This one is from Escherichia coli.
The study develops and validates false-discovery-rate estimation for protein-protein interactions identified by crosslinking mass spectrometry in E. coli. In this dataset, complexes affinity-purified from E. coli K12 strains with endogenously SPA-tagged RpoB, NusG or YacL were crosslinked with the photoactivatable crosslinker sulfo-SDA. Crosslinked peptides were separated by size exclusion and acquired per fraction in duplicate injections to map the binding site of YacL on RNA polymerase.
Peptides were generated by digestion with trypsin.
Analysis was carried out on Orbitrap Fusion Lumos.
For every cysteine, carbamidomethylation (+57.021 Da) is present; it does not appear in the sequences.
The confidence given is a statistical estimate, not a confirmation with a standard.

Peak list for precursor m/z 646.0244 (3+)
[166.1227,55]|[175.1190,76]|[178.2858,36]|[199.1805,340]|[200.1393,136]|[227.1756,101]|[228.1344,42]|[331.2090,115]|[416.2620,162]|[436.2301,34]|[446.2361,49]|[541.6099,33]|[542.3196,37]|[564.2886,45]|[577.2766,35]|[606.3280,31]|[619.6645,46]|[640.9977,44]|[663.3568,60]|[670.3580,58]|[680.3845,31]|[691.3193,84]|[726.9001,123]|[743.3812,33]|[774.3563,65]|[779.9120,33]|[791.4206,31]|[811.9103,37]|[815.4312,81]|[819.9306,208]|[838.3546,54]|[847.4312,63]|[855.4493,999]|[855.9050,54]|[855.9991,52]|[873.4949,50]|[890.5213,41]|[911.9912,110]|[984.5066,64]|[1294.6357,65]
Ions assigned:
* 175.1190 = y1
* 416.2620 = y4
* 984.5066 = y9
* 606.3280 = y11 2+
* 670.3580 = y12 2+
* 726.9001 = y13 2+
* 791.4206 = y14 2+
* 819.9306 = y15 2+
* 855.4493 = y16 2+
* 911.9912 = y17 2+
* 227.1756 = b2
* 199.1805 = a2
* 200.1393 = internal QV-CO
* 228.1344 = internal QV
Best match: IIAGEIQARPEQVDAAVR (confidence 99%)
Modified residues: none | Theoretical neutral mass: 1935.0538 Da | Precursor mass error: -1.2 ppm | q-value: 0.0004 | Protein match: Protein YhgF (yhgF, P46837) | Protein positions: 9-26 | Observed mass: 1935.051 Da